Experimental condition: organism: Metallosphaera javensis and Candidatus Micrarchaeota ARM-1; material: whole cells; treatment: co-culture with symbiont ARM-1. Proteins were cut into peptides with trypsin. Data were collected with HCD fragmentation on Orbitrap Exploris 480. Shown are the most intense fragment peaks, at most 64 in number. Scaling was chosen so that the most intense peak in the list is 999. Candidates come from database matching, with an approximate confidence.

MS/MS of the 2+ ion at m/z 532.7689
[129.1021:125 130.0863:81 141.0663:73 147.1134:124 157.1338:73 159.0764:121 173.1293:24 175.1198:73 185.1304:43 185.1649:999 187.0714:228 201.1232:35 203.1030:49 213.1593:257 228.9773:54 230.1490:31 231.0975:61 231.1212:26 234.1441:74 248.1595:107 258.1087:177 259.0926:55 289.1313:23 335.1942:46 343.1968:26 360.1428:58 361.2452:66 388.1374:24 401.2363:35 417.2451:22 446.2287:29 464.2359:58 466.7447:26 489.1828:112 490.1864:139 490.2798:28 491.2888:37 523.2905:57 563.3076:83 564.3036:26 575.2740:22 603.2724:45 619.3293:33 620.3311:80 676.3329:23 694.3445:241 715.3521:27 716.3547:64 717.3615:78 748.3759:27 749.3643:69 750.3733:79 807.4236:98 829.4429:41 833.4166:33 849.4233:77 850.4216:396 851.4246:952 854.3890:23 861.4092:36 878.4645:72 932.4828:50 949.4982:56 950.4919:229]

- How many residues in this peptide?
  Peptide length = 10 residues.

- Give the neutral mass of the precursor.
  Take the m/z, subtract 1.00728, multiply what remains by 2, and you get 1063.523 Da.

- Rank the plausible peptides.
    GEAIMVETSK (confidence 99%)

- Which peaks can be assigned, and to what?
  129.1021: y1-18
130.0863: y1-17
147.1134: y1
159.0764: a2
187.0714: b2
234.1441: y2
258.1087: b3
335.1942: y3
446.2287: y4-18
464.2359: y4
563.3076: y5
676.3329: y6-18
694.3445: y6
807.4236: y7
878.4645: y8

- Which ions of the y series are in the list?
  y1, y2, y3, y4, y5, y6, y7 and y8.

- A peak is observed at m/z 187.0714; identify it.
  m/z 187.0714 is assigned as b2, that is, the first 2 residues (GE), charge 1+.